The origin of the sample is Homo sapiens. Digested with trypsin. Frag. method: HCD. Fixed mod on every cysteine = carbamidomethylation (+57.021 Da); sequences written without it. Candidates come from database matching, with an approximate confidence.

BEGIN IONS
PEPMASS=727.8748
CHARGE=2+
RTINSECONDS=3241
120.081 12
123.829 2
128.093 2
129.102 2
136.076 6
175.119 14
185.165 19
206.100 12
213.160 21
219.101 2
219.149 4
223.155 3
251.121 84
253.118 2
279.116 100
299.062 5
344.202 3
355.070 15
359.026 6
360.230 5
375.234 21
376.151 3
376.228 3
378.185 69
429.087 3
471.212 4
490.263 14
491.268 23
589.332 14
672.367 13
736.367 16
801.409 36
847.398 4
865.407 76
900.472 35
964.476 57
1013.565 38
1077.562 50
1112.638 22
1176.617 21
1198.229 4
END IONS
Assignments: imm F 120.08, y1+ 175.12, int. VL-CO 185.17, int. VL 213.16, a2+ 251.12, b2+ 279.12, int. FVL 360.23, y3+ 375.23, int. VEM[+15.9949] 376.15, b3+ 378.19, y4+ 490.26, b4+ 491.27, y5+ 589.33, y6-CH4SO+ 672.37, y6+ 736.37, y7-CH4SO+ 801.41, y7-H2O+ 847.40, y7+ 865.41, y8+ 964.48, y9-CH4SO+ 1013.57, y9+ 1077.56, y10-CH4SO+ 1112.64
Peptide: MFVLVEM[+15.9949]VDTVR
Chance of being right: 99%
Mods: oxidation on M7 | Molecular formula: C64H107N15O19S2 | Monoisotopic mass: 1453.7309 Da | Precursor mass error: +2.8 ppm | Matched intensity: 84% | Precursor neutral mass: 1453.735 Da | Residues whose order the peaks leave open: M1-F2, T10-V11